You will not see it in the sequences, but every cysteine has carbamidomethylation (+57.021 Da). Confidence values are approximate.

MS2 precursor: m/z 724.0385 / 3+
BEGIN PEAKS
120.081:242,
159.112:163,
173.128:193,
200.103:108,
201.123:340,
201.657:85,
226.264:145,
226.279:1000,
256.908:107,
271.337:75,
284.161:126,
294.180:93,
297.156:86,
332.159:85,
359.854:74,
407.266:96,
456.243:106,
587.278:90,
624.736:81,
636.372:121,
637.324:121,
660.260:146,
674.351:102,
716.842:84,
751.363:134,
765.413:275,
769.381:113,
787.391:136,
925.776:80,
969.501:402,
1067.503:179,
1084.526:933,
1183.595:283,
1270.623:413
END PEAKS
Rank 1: VTTATAQNLSVN(+0.98)GFEQTLFK (confidence 0.99)
Modifications: deamidation on N12
Error: -0.8 ppm
Share of listed intensity explained: 61%
Cleavages seen: 10 of 19
Precursor neutral mass: 2169.094 Da
Order not shown by the fragments: V1-T2, T3-N8, G13-F14, Q16-T17, F19-K20
Identified fragments:
| m/z | ion |
|---|---|
| 120.081 | Imm-F |
| 173.128 | a2 |
| 200.103 | int AQ |
| 201.123 | b2 |
| 284.161 | b3-H2O |
| 294.180 | y2 |
| 407.266 | y3 |
| 456.243 | b5-H2O |
| 636.372 | y5 |
| 765.413 | y6 |
| 769.381 | b8-H2O |
| 787.391 | b8 |
| 969.501 | y8 |
| 1067.503 | y9-NH3 |
| 1084.526 | y9 |
| 1183.595 | y10 |
| 1270.623 | y11 |

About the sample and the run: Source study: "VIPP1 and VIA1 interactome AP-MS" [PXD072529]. Species listed for the study: Synechocystis sp. PCC 6803 and Chlamydomonas reinhardtii. Conditions of this sample: extract: co-immunoprecipitation eluate, in-gel trypsin digest. The proteins had been digested by trypsin. Peptides were fragmented with HCD.